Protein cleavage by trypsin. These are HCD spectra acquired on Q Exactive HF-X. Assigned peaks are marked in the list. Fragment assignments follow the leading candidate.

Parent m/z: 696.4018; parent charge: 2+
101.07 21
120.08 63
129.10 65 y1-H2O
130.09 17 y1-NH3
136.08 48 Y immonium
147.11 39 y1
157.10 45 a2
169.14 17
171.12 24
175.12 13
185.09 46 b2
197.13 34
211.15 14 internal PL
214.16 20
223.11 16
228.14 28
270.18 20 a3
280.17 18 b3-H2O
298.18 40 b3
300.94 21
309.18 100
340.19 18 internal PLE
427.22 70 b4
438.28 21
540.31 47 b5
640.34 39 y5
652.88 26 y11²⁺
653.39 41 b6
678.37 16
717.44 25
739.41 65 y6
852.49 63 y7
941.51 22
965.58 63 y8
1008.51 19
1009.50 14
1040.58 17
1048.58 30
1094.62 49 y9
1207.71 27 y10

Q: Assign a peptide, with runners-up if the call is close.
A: SPLELIVSDKYK
Match probability: 0.99

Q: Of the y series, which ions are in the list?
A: y1, y5, y6, y7, y8, y9, y10 and y11.

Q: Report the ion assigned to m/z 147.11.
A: The peak at m/z 147.11 comes from y1, that is, the last residue (K), charge 1+.

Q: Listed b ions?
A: b2, b3, b4, b5 and b6.